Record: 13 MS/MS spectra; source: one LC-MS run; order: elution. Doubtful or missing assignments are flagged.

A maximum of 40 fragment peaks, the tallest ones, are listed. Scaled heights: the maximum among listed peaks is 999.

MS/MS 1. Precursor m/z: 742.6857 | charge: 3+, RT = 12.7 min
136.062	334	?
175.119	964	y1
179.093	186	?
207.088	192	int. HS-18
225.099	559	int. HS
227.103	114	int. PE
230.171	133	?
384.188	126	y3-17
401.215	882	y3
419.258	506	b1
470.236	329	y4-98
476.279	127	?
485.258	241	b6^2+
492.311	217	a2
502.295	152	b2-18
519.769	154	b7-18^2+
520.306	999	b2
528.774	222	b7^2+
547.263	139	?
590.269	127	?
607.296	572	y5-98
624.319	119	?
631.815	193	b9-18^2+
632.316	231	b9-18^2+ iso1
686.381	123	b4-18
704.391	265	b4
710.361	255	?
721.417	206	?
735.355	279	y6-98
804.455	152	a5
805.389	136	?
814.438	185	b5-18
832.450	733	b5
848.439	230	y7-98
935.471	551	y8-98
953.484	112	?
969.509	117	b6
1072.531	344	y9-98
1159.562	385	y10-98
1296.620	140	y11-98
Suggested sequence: (tmtpro)-NTPSQHSHSIQHS(ph)PER 99%

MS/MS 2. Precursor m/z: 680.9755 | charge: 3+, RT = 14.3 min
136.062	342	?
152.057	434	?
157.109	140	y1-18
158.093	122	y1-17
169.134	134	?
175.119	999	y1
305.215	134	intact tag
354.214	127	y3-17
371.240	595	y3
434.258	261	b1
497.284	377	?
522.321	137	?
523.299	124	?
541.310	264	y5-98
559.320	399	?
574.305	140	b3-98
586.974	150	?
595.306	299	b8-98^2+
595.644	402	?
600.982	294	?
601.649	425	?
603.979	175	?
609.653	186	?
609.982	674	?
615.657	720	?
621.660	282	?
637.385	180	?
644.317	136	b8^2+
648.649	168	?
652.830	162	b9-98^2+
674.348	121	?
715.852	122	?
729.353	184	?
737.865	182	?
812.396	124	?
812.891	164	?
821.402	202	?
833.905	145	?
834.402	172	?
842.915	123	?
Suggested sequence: (tmtpro)-EAS(ph)RESSRDTS(ph)PVR 25% or (tmtpro)-EAS(ph)RESS(ph)RDTSPVR 20% or (tmtpro)-EAS(ph)RES(ph)SRDTSPVR 15% or (tmtpro)-EASRES(ph)SRDTS(ph)PVR 10%

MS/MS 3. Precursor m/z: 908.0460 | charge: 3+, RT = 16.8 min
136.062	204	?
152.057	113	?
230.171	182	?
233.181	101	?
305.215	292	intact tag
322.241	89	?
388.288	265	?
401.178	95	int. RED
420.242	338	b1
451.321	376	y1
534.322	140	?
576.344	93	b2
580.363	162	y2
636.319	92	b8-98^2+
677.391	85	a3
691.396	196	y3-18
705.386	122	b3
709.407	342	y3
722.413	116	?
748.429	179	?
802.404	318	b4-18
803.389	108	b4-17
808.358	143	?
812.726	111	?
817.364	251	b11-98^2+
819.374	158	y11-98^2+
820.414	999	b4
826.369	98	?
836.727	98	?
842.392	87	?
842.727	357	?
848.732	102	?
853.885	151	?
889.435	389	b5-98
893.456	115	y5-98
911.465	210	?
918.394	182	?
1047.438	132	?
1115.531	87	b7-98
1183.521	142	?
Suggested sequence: (tmtpro)-DREDS(ph)PERC(cam)SDS(ph)DEEK(tmtpro) 75% or (tmtpro)-DREDS(ph)PERC(cam)S(ph)DSDEEK(tmtpro) 25%

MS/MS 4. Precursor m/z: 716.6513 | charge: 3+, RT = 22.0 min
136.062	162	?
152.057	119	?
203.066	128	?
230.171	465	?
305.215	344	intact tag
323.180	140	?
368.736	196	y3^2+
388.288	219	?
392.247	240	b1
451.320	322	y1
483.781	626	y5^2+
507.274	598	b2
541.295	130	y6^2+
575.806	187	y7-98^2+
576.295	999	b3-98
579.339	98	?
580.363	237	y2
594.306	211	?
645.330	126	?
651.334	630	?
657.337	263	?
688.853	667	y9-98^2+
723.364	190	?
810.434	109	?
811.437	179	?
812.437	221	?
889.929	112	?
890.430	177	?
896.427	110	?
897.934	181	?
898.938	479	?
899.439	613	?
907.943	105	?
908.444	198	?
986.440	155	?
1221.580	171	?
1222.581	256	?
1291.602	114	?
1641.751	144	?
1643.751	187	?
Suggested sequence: (tmtpro)-SDS(ph)PES(ph)DTEREK(tmtpro) 99%

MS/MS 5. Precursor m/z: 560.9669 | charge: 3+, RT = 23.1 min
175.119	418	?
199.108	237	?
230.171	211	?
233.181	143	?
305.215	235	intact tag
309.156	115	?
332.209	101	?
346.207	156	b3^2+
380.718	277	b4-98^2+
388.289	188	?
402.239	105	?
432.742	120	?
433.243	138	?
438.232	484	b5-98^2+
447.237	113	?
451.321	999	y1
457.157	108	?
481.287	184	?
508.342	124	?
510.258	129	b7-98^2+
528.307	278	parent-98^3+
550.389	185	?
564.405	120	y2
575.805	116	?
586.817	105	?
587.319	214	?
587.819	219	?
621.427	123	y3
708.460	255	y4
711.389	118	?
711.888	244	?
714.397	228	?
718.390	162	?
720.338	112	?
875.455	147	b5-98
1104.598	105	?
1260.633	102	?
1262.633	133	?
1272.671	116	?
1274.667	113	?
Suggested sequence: (tmtpro)-RTES(ph)DSGLK(tmtpro) 98%

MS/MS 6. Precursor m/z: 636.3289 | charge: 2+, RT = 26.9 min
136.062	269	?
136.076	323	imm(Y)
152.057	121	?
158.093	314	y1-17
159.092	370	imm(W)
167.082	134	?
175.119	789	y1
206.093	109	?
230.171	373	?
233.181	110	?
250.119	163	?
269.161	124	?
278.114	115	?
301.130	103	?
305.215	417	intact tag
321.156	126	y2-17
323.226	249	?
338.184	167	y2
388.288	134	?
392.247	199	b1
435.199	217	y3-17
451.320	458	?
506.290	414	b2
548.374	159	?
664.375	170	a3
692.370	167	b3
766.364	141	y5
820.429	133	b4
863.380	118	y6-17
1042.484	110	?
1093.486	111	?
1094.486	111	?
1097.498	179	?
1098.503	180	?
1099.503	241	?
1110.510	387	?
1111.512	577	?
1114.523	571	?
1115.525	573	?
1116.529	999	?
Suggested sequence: (tmtpro)-SNWQNYR 99%

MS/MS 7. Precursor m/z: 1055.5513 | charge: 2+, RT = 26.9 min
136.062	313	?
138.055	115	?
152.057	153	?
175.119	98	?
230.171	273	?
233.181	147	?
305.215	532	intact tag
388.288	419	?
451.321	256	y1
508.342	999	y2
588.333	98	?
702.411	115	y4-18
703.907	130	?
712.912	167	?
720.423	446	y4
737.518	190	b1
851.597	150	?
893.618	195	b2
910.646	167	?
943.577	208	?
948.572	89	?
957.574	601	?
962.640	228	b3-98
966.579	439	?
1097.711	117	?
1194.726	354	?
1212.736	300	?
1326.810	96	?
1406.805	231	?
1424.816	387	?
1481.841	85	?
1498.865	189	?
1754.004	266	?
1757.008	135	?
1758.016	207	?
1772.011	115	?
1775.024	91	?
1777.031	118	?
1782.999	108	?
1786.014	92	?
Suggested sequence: (tmtpro)-K(tmtpro)RS(ph)YS(ph)PDGK(tmtpro) 60% or (tmtpro)-K(tmtpro)RSY(ph)S(ph)PDGK(tmtpro) 25% or (tmtpro)-K(tmtpro)RS(ph)Y(ph)SPDGK(tmtpro) 10%

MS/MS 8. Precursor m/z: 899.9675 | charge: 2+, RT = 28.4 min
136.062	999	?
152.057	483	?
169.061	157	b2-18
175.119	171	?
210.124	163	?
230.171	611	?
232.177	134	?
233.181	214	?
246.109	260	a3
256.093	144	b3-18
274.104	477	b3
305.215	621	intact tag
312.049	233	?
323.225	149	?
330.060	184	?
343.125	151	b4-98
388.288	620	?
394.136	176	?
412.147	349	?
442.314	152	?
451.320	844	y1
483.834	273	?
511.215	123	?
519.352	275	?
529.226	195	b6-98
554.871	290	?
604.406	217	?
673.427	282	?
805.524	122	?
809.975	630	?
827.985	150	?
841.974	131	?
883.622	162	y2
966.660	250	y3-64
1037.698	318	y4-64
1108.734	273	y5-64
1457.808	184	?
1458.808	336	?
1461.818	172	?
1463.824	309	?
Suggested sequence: (ac)-SGSS(ph)SVAAM(ox)K(tmtpro)K(tmtpro) 35% or (ac)-SGSSS(ph)VAAM(ox)K(tmtpro)K(tmtpro) 35% or (ac)-S(ph)GSSSVAAM(ox)K(tmtpro)K(tmtpro) 15% or (ac)-SGS(ph)SSVAAM(ox)K(tmtpro)K(tmtpro) 10%

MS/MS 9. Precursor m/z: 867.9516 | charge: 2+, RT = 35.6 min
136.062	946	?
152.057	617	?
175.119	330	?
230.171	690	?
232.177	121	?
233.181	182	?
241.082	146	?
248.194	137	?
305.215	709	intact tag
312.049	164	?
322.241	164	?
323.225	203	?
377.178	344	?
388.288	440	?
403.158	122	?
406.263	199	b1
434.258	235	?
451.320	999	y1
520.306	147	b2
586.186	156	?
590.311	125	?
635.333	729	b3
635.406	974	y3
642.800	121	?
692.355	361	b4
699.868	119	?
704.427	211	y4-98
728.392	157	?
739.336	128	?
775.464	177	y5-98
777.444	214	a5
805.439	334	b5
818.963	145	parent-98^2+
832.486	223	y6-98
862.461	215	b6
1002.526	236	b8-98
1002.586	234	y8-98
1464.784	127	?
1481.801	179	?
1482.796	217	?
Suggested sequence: (tmtpro)-TNDGIGAS(ph)PSK(tmtpro) 99%

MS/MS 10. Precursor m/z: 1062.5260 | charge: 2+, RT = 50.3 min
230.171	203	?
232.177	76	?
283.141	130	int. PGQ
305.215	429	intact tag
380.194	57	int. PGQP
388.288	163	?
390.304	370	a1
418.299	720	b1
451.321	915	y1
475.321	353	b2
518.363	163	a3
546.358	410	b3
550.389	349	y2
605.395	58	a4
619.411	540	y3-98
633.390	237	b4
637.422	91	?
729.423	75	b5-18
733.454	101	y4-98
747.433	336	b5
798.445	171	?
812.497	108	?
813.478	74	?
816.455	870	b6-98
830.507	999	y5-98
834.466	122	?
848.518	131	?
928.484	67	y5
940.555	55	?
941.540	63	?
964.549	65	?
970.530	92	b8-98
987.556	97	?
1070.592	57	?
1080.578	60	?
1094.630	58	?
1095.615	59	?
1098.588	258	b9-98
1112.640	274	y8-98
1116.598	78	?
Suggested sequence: (tmtpro)-LGASNS(ph)PGQPNS(ph)VK(tmtpro) 99%

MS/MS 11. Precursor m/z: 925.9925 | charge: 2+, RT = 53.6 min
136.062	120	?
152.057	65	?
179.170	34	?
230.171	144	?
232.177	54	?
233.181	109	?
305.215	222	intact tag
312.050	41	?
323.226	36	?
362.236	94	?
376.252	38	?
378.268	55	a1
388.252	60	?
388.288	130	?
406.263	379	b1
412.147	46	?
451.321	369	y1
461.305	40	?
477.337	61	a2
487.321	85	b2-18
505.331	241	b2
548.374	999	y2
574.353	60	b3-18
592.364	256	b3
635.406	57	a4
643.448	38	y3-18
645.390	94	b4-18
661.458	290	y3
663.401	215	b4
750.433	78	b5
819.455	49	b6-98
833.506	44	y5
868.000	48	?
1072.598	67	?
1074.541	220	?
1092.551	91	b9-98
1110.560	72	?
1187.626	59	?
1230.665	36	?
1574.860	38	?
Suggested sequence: (tmtpro)-TVSASS(ph)TGDLPK(tmtpro) 85% or (tmtpro)-TVSASST(ph)GDLPK(tmtpro) 10%

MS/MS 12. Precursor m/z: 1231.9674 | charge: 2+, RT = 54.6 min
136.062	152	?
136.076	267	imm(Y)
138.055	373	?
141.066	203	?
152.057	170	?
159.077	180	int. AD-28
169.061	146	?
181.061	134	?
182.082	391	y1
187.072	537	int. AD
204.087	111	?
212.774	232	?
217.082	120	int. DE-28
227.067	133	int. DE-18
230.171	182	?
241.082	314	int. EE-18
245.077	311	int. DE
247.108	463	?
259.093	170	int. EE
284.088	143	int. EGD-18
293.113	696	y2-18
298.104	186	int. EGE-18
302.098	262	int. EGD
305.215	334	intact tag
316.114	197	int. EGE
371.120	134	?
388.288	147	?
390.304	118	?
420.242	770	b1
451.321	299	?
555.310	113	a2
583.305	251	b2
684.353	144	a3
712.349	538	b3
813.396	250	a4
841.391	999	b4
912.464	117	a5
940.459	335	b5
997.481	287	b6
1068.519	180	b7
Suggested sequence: (tmtpro)-DYEEVGADS(ph)AEGDDEGEEY 90%

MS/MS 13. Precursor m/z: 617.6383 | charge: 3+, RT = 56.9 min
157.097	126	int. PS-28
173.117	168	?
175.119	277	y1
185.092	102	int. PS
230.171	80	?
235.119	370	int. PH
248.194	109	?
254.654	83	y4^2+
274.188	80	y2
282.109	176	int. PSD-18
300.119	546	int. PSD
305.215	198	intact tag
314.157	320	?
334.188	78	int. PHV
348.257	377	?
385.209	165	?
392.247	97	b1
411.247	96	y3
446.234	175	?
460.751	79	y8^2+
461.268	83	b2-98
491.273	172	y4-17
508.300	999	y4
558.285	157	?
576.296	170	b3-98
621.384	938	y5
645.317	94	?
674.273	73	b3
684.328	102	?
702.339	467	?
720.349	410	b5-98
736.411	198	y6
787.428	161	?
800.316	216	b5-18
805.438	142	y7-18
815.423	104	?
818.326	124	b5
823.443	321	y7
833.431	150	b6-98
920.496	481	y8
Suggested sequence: (tmtpro)-SS(ph)DSGLPSDIPHVR 95%

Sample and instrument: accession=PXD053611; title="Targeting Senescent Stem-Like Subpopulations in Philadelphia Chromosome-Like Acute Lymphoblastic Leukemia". Sample origin: Mus musculus. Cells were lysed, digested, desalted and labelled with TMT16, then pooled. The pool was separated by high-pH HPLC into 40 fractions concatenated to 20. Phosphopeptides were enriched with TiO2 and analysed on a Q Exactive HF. Sample details: run type: fraction series; material: leukemia cells from xenograft; health: CRLF2-rearranged Ph-like B-cell acute lymphoblastic leukemia; treatment: ruxolitinib in vivo; extract: TiO2 phosphopeptide enrichment; mixed channels: ruxolitinib 0, 3, 7, 28, 56 days in two xenograft models; fraction: 4. Proteins were cut into peptides with trypsin. Fragmentation by HCD; spectra measured on Q Exactive HF.